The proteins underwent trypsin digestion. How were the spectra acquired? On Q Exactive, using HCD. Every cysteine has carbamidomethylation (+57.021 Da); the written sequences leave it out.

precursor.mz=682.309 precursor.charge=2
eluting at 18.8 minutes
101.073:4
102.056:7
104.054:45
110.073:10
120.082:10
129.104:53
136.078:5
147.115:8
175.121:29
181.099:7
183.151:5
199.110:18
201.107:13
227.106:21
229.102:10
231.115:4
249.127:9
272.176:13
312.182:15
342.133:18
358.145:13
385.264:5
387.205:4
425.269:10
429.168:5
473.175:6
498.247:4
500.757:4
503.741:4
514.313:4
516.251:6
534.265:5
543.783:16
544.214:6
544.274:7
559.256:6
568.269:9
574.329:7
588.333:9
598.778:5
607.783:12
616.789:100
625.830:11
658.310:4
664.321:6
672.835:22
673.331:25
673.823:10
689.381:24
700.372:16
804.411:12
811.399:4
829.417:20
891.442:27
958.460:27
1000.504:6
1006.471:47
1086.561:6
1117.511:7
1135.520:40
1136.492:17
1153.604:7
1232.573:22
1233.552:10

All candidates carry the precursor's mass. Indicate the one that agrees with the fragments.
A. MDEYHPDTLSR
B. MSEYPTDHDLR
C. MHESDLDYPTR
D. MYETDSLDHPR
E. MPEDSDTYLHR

It's E: MPEDSDTYLHR.

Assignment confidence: high
Ions assigned: Imm-E 102.056 | Imm-M 104.054 | Imm-H 110.073 | Imm-Y 136.078 | y1 175.121 | int PE-CO 199.110 | a2 201.107 | int PE 227.106 | b2 229.102 | y2 312.182 | int PED 342.133 | b3 358.145 | y3 425.269 | int PEDS 429.168 | b4 473.175 | y8^2+ 503.741 | y9-H2O^2+ 559.256 | y4 588.333 | y10-H2O^2+ 607.783 | y10^2+ 616.789 | y5 689.381 | y6 804.411 | y7 891.442 | y8 1006.471 | y9-H2O 1117.511 | y9 1135.520 | y10 1232.573